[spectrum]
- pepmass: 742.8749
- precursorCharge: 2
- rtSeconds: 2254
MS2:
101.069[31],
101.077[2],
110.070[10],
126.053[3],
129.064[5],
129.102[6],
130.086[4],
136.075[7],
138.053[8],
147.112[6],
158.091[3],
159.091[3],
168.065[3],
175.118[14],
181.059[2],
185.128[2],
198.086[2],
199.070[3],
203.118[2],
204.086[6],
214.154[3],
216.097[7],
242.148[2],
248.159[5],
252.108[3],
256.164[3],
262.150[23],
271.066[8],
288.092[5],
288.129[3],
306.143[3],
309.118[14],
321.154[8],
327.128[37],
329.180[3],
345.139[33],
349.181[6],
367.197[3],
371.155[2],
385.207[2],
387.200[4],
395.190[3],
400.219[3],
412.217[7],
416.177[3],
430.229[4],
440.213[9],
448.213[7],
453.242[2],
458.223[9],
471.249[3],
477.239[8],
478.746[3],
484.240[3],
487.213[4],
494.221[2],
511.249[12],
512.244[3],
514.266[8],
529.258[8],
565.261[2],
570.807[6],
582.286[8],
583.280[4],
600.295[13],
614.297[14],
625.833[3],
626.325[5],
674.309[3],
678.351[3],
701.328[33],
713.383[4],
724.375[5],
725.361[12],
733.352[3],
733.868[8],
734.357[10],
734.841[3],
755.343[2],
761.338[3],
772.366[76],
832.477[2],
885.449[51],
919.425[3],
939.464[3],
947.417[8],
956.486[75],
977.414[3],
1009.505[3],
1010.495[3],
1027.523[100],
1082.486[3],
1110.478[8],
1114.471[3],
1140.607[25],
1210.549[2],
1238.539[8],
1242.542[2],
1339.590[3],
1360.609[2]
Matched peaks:
ion	m/z
immonium Q	101.069
immonium H	110.070
y1-NH3	158.091
y1	175.118
internal IA	185.128
internal SQ-H2O	198.086
b2-H2O	199.070
internal QI-CO	214.154
internal SQ	216.097
internal QI	242.148
internal IAA	256.164
y2	262.150
b3-H2O	327.128
internal SQI	329.180
b3	345.139
y3	349.181
internal SQIA	400.219
a4	430.229
b4-H2O	440.213
b4	458.223
y4	477.239
y9(2+)	478.746
b5-H2O	511.249
y10(2+)	514.266
b5	529.258
y11(2+)	570.807
b6-H2O	582.286
b6	600.295
y5	614.297
y12-H2O(2+)	625.833
y12-NH3(2+)	626.325
y13(2+)	678.351
y6	701.328
b7	713.383
precursor-H2O(2+)	733.868
precursor-NH3(2+)	734.357
y7-NH3	755.343
y7	772.366
y8	885.449
y9-NH3	939.464
y9	956.486
y10-H2O	1009.505
y10-NH3	1010.495
y10	1027.523
y11	1140.607
Candidate sequences:
#1 ESQIAAIASHQSSR (confidence 99%)
Modifications: none; Chemical formula: C60H101N21O23; Calculated mass: 1483.7379 Da; Intensity explained: 75%; Source protein: Pyridoxine/pyridoxamine 5'-phosphate oxidase (pdxH, Q9KKM4); Precursor neutral mass: 1483.735 Da

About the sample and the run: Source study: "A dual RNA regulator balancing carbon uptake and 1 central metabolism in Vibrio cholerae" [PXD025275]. The sample comes from Vibrio cholerae O1 biovar El Tor str. N16961. Conditions of this sample: material: cell lysate immunoprecipitate; genotype: wild type with SPA-tagged vcdP over-expression plasmid; treatment: anti-FLAG pull-down; medium: LB; time: mid-log phase. The protease here was trypsin. How were the spectra acquired? On Q Exactive Plus, using HCD.